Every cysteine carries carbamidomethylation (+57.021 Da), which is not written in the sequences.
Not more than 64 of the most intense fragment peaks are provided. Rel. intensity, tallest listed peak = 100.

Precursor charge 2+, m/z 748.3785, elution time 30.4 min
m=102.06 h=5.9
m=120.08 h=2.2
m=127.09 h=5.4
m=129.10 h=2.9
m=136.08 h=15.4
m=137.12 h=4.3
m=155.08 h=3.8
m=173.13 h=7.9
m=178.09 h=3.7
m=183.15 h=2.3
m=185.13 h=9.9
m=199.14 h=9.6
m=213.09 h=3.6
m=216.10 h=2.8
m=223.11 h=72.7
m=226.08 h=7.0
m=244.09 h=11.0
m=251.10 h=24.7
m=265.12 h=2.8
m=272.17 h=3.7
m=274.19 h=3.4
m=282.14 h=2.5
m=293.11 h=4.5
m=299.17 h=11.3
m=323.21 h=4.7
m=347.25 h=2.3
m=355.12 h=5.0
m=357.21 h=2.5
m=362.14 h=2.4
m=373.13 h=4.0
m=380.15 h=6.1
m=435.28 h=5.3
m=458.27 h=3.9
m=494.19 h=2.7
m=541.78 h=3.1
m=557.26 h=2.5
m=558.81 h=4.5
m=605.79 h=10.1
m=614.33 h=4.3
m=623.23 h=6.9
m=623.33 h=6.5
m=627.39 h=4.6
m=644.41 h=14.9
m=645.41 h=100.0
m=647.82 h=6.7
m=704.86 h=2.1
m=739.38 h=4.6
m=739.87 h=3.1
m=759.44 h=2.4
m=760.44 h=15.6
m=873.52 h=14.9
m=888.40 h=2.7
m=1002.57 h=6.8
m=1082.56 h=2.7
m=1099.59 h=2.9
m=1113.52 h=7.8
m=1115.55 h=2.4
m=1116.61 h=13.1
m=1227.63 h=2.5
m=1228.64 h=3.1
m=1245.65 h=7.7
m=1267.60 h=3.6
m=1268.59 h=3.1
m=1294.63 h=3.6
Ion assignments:
| m/z | ion |
|---|---|
| 185.13 | y1 +R[Label:13C(6)15N(4)] |
| 299.17 | y2 +N |
| 435.28 | y3 +K[Label:13C(6)15N(2)] |
| 645.41 | y5 +PL |
| 760.44 | y6 +D |
| 873.52 | y7 +L |
| 1002.57 | y8 +E |
| 1116.61 | y9 +N |
| 558.81 | y9^2 |
| 1245.65 | y10 +E |
| 623.33 | y10^2 |
| 704.86 | y11^2 +Y |
| 251.10 | b2 +SY |
| 380.15 | b3 +E |
| 494.19 | b4 +N |
| 623.23 | b5 +E |
| 282.14 | y2-NH3 |
| 1099.59 | y9-NH3 |
| 1227.63 | y10-H2O |
| 1228.64 | y10-NH3 |
| 614.33 | y10-H2O^2 |
| 362.14 | b3-H2O |
| 223.11 | a2 |
| 739.38 | p-H2O^2 |
| 739.87 | p-NH3^2 |
| 213.09 | internal DP |
| 216.10 | internal EN-CO |
| 226.08 | internal EN-H2O |
| 244.09 | internal EN |
| 265.12 | internal YE-CO |
| 293.11 | internal YE |
| 347.25 | internal PLK[Label:13C(6)15N(2)] |
| 355.12 | internal ENE-H2O |
| 373.13 | internal ENE |
| 102.06 | immonium E |
| 136.08 | immonium Y |
Ranking:
  SYENELDPLK[Label:13C(6)15N(2)]NR[Label:13C(6)15N(4)], almost certain, 99%
PTMs: a heavy SILAC label on K10 and a heavy SILAC label on R12 | Elemental formula: C51[13C]12H100N12[15N]6O23 | Precursor error: -0.6 ppm | Matched intensity: 75% | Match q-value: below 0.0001 | Protein's organism: Homo sapiens | Stretches of unproven order: P8-L9

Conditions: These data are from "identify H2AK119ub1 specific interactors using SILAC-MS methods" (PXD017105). The origin of the sample is Homo sapiens. The sample: strain: HEK293T; material: nuclear extract pull-down; extract: mononucleosome pull-down, in-gel digest; bait: H2AK119ub1 mononucleosome and unmodified H2A mononucleosome mixed. The proteins had been digested by trypsin. Instrument: Q Exactive; fragmentation: HCD.